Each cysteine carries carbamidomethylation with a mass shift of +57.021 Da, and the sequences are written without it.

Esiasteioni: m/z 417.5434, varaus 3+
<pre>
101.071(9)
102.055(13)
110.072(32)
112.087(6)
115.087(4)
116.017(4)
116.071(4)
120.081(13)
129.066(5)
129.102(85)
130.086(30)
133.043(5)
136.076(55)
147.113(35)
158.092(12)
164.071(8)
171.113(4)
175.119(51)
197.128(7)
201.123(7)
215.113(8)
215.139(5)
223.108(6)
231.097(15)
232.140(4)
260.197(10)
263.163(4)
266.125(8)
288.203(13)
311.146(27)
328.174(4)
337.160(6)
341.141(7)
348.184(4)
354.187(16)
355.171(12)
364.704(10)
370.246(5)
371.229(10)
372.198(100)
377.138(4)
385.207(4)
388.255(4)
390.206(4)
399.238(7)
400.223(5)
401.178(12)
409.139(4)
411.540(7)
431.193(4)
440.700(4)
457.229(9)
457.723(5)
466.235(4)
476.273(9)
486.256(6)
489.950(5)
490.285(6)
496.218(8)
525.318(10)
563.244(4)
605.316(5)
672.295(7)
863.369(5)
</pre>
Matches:
- (+27.99)-YKENYHQIK (fairly confident)
Chemical formula: C57H83N15O17 | Explained intensity: 44% | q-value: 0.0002 | Source protein: Nebulin (Neb, A0A571BF58) | Taxon: Mus musculus
Fragment matches: 101.07 = imm(Q), 102.06 = imm(E), 110.07 = imm(H), 129.10 = y1-H2O, 130.09 = y1-NH3, 136.08 = imm(Y), 147.11 = y1, 164.07 = a1, 260.20 = y2, 263.16 = y4^2+, 370.25 = y3-H2O, 371.23 = y3-NH3, 388.26 = y3, 411.54 = prec-H2O^3+, 431.19 = b3-H2O, 457.23 = y7-H2O^2+, 457.72 = y7-NH3^2+, 466.24 = y7^2+, 496.22 = b7^2+, 525.32 = y4, 563.24 = b4, 863.37 = b6

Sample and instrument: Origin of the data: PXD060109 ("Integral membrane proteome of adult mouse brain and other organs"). The sample analysed here came from Mus musculus. Recorded for this sample: genotype: wild type; material: skeletal muscle; extract: integral membrane fraction (carbonate-extracted); time: adult. The proteins were cleaved with trypsin.